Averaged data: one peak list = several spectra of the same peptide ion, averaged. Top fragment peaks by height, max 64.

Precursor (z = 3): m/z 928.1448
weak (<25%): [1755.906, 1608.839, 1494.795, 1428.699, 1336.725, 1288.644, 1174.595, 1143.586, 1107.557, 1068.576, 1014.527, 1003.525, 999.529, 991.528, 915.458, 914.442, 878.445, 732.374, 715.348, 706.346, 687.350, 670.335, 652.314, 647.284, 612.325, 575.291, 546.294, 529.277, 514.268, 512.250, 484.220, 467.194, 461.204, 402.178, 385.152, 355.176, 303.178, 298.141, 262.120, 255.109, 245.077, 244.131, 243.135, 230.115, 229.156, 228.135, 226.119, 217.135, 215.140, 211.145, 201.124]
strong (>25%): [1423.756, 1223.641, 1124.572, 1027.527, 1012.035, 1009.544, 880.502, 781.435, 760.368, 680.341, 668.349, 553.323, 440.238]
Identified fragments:
  303.18 y2+
  440.24 y3+
  553.32 y4+
  668.35 y5+
  781.44 y6+
  880.50 y7+
  1009.54 y8+
  1124.57 y9+
  1223.64 y10+
  612.33 y10++
  1336.73 y11+
  1423.76 y12+
  1494.80 y13+
  1608.84 y14+
  1755.91 y15+
  1012.04 y18++
  1068.58 y19++
  355.18 b3+
  484.22 b4+
  647.28 b5+
  760.37 b6+
  914.44 b8+
  1027.53 b9+
  1174.60 b10+
  1288.64 b11+
  991.53 y8-H2O+
  1003.53 y18-NH3++
  1428.70 b13-H2O+
  732.37 a6+
  999.53 a9+
  201.12 SL internal
  211.15 LP internal
  245.08 DE internal
  262.12 FN internal
  298.14 PAE internal
  461.20 PAEY internal
  529.28 PGIFN internal
  915.46 b8+ M+1
Best hit: WPAEYLPGIFNASLVDEVLDIHQR
Reliability: highly likely
Alternatives: PWAEYLPGIFNASLVDEVLDIHQR (less likely)
Two adjacent residues could be the other way round.
Intensity explained: 78%; Stretches of unproven order: W1-A3, P7-G8, Q23-R24

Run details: The sample originates from Escherichia coli. Fragmentation method: HCD.